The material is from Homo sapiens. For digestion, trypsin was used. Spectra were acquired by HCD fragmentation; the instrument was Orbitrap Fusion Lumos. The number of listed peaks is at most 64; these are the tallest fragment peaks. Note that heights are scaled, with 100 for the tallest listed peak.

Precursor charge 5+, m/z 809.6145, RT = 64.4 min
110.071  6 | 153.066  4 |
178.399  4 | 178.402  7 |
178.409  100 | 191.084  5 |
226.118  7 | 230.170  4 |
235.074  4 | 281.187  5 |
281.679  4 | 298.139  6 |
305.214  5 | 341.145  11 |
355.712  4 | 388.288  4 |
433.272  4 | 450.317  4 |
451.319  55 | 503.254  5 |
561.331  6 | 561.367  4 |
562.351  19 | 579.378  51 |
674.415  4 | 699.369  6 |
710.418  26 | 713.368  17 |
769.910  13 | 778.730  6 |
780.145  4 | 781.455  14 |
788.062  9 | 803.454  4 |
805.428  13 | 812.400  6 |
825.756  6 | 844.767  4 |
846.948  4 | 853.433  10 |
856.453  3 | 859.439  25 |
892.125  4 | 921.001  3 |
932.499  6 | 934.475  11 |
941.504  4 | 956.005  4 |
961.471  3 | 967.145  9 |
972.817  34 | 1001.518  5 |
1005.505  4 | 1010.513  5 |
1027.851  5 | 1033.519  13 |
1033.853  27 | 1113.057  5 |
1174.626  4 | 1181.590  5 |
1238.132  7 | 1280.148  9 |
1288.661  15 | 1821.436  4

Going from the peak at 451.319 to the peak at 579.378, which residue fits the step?
A residue mass of 128.059, that of glutamine (Q), matches the observed gap of 128.059.

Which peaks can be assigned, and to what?
H immonium	110.07
internal PQ	226.12
internal SM(ox)	235.07
y2-NH3++	281.68
intact tag	305.21
internal PQD	341.15
y3++	355.71
b1	433.27
y1	451.32
b2	561.33
y2-H2O	561.37
y2-NH3	562.35
y2	579.38
b3	674.42
y3	710.42
b9++	713.37
b10++	769.91
y4	781.46
b18+++	788.06
b4	803.45
b11++	805.43
y19+++	812.40
b19+++	825.76
b12-H2O++	846.95
b20+++	859.44
b5	932.50
b22+++	934.48
b23+++	972.82
b24+++	1010.51
b17++	1113.06
b7	1174.63
b18++	1181.59
b19++	1238.13
b20-NH3++	1280.15
b8	1288.66

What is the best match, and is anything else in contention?
(tmtpro)-QQIEELENHLATQANNSHITPQDLSM(ox)AMQK(tmtpro) - very strong